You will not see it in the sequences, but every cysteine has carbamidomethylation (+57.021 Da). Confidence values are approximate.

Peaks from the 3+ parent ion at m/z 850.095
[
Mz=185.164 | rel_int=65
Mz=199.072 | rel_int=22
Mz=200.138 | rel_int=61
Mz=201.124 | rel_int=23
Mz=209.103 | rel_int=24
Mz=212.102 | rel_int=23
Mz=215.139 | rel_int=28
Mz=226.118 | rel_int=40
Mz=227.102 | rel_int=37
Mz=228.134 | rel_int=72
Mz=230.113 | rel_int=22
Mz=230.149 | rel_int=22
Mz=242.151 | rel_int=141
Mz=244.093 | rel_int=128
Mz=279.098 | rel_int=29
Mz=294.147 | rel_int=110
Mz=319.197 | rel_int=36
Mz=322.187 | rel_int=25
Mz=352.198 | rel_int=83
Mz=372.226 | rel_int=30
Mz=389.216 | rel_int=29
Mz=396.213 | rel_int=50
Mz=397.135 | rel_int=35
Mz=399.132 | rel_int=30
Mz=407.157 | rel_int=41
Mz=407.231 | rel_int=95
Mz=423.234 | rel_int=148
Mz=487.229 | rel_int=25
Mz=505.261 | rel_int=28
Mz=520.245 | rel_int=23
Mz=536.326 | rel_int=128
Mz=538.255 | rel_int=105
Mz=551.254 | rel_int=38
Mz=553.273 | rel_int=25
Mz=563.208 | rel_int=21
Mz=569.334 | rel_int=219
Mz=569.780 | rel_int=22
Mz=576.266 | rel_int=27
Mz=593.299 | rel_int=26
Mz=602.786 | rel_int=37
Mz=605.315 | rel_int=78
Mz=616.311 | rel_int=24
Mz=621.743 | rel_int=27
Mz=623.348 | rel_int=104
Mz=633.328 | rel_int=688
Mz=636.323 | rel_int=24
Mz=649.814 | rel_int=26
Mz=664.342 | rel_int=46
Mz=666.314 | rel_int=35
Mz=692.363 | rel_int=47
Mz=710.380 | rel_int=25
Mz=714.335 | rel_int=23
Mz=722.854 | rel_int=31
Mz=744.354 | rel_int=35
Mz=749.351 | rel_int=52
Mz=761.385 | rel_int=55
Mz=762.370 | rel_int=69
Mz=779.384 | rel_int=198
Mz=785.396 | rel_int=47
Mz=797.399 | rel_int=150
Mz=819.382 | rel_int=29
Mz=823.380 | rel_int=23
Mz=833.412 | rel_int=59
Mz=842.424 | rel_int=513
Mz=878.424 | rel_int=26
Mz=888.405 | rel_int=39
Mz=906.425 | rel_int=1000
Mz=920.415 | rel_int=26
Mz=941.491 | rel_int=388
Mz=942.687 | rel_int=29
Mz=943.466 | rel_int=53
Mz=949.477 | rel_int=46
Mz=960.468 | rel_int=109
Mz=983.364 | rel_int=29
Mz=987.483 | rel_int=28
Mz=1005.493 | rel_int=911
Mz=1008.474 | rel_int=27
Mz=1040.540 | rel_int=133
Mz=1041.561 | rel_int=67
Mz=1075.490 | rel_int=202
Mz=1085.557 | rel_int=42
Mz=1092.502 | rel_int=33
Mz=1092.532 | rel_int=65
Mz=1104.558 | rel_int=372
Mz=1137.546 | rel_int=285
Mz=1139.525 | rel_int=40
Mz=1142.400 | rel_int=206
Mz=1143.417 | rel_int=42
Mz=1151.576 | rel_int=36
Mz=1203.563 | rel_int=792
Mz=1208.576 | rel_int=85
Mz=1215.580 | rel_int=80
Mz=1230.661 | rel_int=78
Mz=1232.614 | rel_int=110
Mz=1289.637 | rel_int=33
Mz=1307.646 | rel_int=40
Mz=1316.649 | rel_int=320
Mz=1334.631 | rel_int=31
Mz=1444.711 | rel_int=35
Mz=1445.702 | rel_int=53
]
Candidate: LTHALSSSYDQLQVVGSEPELM(+15.99)K [99%]
Molecular formula: C110H178N28O39S; Matched intensity: 71%; Bonds covered: 17 of 22; Protein match: arginine--tRNA ligase (SMACR_08028, A0A8S8ZRE2); Position in protein: 677-699; Neutral mass: 2547.263 Da; Order not fixed by the main ion series: L1-T2, S8-Y9, G16-S17, P19-E20, M22-K23
Assigned peaks: [(906.425, "y8"), (1005.493, "y9"), (1203.563, "b11"), (633.328, "y5"), (842.424, "y8-64"), (941.491, "y9-64"), (1104.558, "y10"), (1316.649, "b12"), (1075.490, "b10"), (423.234, "b4"), (242.151, "internal QL"), (244.093, "internal DQ"), (536.326, "b5"), (294.147, "y2"), (1232.614, "y11"), (960.468, "b9"), (538.255, "b10^2+"), (623.348, "b6"), (407.231, "y3"), (352.198, "b3"), (1215.580, "y11-17"), (228.134, "internal QV"), (762.370, "y6"), (200.138, "internal QV-28"), (1445.702, "b13 iso1"), (692.363, "b7-18"), (664.342, "y12-18^2+"), (949.477, "b18-18^2+"), (407.157, "internal YDQ"), (888.405, "y8-18"), (227.102, "internal EP"), (1444.711, "b13"), (744.354, "y6-18"), (722.854, "b13^2+"), (279.098, "internal YD"), (987.483, "y9-18"), (215.139, "b2"), (649.814, "b12-18^2+"), (322.187, "internal HAL"), (710.380, "b7"), (209.103, "internal HA"), (201.124, "internal LS"), (714.335, "b13-17^2+"), (230.149, "y2-64")]

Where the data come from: The sample comes from Sordaria macrospora. Sample conditions: strain: R19027 (wild type); genotype: wild type; genome: PRJNA391581; material: mycelium; time: 7 days; medium: BMM liquid medium; method: trypsin digestion, pH 8. Cleaved with trypsin.